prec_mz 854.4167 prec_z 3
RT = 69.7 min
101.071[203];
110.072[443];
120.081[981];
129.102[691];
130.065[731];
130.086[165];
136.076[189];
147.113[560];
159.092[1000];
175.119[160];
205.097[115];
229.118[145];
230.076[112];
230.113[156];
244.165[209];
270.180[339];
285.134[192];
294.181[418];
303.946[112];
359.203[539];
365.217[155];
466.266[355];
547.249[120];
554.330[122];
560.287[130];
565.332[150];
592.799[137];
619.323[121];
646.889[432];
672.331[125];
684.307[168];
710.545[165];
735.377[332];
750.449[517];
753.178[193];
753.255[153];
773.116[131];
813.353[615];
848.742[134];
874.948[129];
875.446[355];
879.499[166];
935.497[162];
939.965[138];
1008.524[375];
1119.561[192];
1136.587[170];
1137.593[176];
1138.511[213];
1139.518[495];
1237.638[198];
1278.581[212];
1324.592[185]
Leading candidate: FGGDGLHEPLDWTQEEGKVTAFK (confidence 99%)
Mods: none | Calculated monoisotopic mass: 2560.2234 Da | Mass error: +1.9 ppm | Backbone bonds with an ion: 15 of 22 | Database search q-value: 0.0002 | Organism: Mus musculus
Ion assignments:
imm. W 159.092
imm. F 120.081
y1-H2O 129.102
b8 813.353
y1 147.113
y7 750.449
imm. H 110.072
y2 294.181
y9 1008.524
y4 466.266
b11 1138.511
imm. Q 101.071
y11 1237.638
y10-NH3 1119.561
b12 1324.592
y10+i 1137.593
y10 1136.587
b7 684.307
y8 879.499
y1-NH3 130.086
int. TQ 230.113
y3 365.217
y5 565.332
int. LD 229.118
precursor-NH3^3 848.742
y10-NH3^2 560.287
y15^2 874.948
y11^2 619.323
b6 547.249
b2 205.097
int. GGD 230.076

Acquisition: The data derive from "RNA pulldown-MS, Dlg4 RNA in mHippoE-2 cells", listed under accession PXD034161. Derived from Mus musculus. Conditions of this sample: strain: mHippoE-2; material: hippocampal cell line lysate; extract: RNA pulldown, streptavidin-agarose, biotin elution. For digestion, trypsin was used. Acquisition instrument: Q Exactive HF.